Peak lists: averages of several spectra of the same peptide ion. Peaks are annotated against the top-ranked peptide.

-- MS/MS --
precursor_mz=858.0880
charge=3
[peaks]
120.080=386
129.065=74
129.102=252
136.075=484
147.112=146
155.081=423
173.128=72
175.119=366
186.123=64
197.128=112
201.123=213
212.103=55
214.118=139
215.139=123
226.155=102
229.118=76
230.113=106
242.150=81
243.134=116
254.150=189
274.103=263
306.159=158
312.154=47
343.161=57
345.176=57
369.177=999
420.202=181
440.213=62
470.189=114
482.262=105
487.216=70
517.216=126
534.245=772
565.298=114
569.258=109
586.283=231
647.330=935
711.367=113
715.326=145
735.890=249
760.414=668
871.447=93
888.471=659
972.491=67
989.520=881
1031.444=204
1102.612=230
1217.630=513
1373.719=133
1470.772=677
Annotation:
y1: 175.119
y2: 306.159
y3: 420.202
y4: 534.245
y5: 647.330
y6: 760.414
y7: 888.471
y8: 989.520
y9: 1102.612
y10: 1217.630
y12: 1373.719
y13: 1470.772
y13²⁺: 735.890
b3: 274.103
b5: 487.216
b6: 586.283
b7: 715.326
b10: 1031.444
y4-NH3: 517.216
y7-NH3: 871.447
y8-NH3: 972.491
b5-NH3: 470.189
b6-NH3: 569.258
internal PG: 155.081
internal VN-CO: 186.123
internal LT-H2O: 197.128
internal VE-CO: 201.123
internal TQ-H2O: 212.103
internal VN: 214.118
internal LT: 215.139
internal VE: 229.118
internal TQ: 230.113
internal QL: 242.150
internal PGV: 254.150
internal NVE: 343.161
internal PGVD: 369.177
internal PGVDL: 482.262
Interpretation: TGDVNVEMNAAPGVDLTQLLNNMR
Conf.: high, 99%
Modifications: none; Molecular formula: C106H178N32O38S2; Theoretical neutral mass: 2571.2421 Da; Matched intensity: 84%; Bond coverage: 17 of 23; Protein's organism: Homo sapiens; Order taken from the database: T1-D3, V4-N5, M8-A10, G13-V14

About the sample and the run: Source species: Homo sapiens. Fragment ions were generated by HCD.